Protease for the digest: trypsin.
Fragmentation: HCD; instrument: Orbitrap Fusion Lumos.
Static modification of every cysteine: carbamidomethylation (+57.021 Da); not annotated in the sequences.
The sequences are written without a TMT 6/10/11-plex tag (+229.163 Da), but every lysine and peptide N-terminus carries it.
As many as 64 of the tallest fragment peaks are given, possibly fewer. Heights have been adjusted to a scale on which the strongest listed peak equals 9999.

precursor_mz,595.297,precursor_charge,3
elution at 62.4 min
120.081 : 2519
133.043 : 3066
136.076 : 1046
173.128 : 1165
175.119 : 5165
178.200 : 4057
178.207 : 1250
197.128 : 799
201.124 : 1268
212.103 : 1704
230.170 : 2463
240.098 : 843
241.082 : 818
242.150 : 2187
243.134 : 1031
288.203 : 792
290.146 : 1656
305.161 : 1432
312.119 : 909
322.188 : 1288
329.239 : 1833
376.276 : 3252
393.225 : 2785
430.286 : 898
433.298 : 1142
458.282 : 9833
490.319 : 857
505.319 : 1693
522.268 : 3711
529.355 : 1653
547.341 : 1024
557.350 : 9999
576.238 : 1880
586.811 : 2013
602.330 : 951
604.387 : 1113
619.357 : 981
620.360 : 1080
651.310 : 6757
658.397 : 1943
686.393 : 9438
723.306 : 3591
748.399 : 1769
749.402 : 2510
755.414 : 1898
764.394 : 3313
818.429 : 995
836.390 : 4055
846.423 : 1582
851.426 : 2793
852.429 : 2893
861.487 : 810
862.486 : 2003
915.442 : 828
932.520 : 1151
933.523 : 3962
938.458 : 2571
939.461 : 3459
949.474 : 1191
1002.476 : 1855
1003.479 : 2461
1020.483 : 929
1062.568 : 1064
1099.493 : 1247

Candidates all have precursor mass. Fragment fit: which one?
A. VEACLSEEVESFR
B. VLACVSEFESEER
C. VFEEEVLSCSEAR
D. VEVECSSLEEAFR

D fits best. b and y ions with a match: 4 for A, 2 for B, 2 for C and 14 for D.

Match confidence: 0.99
Ions assigned: 175.119 = y1 | 322.188 = y2 | 393.225 = y3 | 522.268 = y4 | 651.310 = y5 | 764.394 = y6 | 851.426 = y7 | 938.458 = y8 | 329.239 = b1 | 458.282 = b2 | 557.350 = b3 | 686.393 = b4 | 846.423 = b5 | 1020.483 = b7 | 305.161 = y2-NH3 | 915.442 = b6-H2O | 1002.476 = b7-H2O | 430.286 = a2 | 529.355 = a3 | 658.397 = a4 | 818.429 = a5 | 173.128 = internal SL-CO | 201.124 = internal SL | 243.134 = internal LE | 120.081 = F immonium | 133.043 = C(cam) immonium | 230.170 = tag ion | 852.429 = y7 isotope